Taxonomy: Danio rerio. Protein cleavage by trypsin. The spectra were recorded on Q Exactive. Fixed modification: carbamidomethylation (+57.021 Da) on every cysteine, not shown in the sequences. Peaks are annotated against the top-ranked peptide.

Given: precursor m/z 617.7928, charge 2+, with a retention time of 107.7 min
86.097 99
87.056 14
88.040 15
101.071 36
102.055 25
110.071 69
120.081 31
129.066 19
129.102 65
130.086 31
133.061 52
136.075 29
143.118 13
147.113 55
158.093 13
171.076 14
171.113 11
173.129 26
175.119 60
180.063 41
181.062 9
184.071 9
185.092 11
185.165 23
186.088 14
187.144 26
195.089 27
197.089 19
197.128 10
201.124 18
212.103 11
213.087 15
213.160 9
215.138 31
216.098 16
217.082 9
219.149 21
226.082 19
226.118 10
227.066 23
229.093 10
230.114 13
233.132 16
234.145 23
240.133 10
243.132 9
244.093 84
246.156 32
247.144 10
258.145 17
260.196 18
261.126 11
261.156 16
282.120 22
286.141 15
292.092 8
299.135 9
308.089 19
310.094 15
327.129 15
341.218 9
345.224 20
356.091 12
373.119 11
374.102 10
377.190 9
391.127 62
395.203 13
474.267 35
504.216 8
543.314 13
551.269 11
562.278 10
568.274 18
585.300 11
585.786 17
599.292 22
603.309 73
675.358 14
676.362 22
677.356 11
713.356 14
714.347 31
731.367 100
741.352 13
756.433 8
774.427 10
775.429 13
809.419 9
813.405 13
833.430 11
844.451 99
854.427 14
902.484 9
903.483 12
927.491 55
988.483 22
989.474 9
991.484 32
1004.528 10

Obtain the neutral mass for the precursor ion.
The expression (m/z − 1.00728) × 2 evaluates to 1233.571 Da.

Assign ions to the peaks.
y1: 175.12
y2: 246.16
y3: 345.22
y4: 474.27
y5: 603.31
y6: 731.37
y7: 844.45
y8: 991.48
b2: 244.09
b3: 391.13
b4: 504.22
y1-NH3: 158.09
y5-H2O: 585.30
y6-H2O: 713.36
y6-NH3: 714.35
y8-CH4SO: 927.49
y9-H2O²⁺: 551.27
b2-H2O: 226.08
b2-NH3: 227.07
b3-CH4SO: 327.13
b3-H2O: 373.12
b3-NH3: 374.10
b5-CH4SO: 568.27
a1: 88.04
a2: 216.10
L/I immonium: 86.10
Q immonium: 101.07
E immonium: 102.06

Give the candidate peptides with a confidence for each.
DQM(+15.99)LQEEVAR (secure, 99%)
Probably co-isolated: NNTQVLINCR, charge 2, m/z 616.31; its peaks: b2 229.09, y4 562.28, y5 675.36, y6 774.43, y7 902.48